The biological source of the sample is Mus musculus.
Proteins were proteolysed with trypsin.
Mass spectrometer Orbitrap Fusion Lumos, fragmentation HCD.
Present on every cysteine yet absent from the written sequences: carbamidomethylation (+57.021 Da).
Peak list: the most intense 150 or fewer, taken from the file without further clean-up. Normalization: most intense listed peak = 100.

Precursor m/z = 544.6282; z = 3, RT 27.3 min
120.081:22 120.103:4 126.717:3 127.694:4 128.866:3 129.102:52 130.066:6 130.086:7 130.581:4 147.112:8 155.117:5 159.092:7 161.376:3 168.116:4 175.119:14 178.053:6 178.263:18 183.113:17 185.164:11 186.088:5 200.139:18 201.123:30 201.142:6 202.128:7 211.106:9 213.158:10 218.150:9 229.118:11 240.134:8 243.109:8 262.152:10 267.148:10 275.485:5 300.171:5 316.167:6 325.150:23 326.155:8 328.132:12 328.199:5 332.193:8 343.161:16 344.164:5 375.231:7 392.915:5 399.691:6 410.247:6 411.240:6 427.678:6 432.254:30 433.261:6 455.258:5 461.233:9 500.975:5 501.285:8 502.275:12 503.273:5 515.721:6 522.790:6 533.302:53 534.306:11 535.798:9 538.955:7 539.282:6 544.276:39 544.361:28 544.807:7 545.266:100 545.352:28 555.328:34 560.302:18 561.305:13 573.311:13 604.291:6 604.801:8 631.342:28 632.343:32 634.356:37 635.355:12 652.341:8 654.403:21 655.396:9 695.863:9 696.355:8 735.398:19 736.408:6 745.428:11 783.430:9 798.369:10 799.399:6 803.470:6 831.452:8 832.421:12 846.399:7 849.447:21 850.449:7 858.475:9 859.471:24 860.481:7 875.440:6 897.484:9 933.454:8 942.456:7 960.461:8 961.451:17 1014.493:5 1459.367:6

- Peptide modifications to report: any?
  Nope.

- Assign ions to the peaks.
  175.119: y1 | 262.152: y2 | 375.231: y3 | 432.254: y4 | 533.302: y5 | 634.356: y6 | 735.398: y7 | 849.447: y8 | 539.282: y10²⁺ | 631.342: y12²⁺ | 200.139: b2 | 555.328: b7 | 654.403: b8 | 783.430: b9 | 897.484: b10 | 832.421: y8-NH3 | 960.461: y9-H2O | 961.451: y9-NH3 | 183.113: b2-NH3 | 240.134: b3-NH3 | 120.081: b3-H2O²⁺ | 538.955: parent-NH3³⁺ | 186.088: int. GGA | 243.109: int. GGGA | 201.142: b2+i | 433.261: y4+i | 534.306: y5+i | 635.355: y6+i | 736.408: y7+i | 850.449: y8+i

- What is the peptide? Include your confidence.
  AKGGGALVENTTTGLSR 0.99
Likely also present: EVNLAVENAK (2+, m/z 543.79): 147.112: y1 | 218.150: y2 | 229.118: b2 | 332.193: y3 | 343.161: b3 | 461.233: y4 | 560.302: y5 | 858.475: y8